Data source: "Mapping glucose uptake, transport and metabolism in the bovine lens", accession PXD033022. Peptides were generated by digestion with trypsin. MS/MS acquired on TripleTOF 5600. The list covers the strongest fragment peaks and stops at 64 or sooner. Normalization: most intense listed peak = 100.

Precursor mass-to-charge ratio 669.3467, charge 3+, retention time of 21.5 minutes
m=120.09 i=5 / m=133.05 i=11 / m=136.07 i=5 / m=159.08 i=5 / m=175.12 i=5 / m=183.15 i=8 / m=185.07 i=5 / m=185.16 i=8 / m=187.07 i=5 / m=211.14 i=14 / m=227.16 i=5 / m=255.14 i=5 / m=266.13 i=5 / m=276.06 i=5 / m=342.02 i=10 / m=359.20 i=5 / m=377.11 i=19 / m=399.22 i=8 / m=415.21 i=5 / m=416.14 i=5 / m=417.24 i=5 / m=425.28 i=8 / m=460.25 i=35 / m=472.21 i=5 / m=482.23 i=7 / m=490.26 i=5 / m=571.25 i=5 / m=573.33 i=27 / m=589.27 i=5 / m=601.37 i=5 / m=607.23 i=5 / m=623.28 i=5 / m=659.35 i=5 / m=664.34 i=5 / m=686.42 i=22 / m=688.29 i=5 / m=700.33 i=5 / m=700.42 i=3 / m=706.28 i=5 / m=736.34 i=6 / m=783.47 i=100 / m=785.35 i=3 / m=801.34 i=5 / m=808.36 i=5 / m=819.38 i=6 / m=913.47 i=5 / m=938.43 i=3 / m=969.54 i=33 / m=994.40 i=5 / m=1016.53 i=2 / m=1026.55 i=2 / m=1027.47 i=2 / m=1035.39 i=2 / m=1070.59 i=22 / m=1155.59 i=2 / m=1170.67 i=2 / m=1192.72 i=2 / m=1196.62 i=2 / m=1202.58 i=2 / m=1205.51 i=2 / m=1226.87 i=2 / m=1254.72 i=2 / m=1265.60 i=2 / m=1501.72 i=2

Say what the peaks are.
y1: 175.12
y3: 359.20
y4: 460.25
y5: 573.33
y6: 686.42
y7: 783.47
y9: 969.54
y10: 1070.59
b5: 589.27
b6: 736.34
y2-NH3: 255.14
b5-H2O: 571.25
b7-H2O: 819.38
a2: 185.16
int. TG: 159.08
int. GE: 187.07
int. PL: 211.14
int. C[Carbamidomethyl]D: 276.06
int. C[Carbamidomethyl]DT: 377.11

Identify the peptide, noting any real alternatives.
VIC[Carbamidomethyl]DTFTVTGEPLLTSPR
Conf.: almost certain

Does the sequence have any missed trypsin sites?
Missed cleavages: none.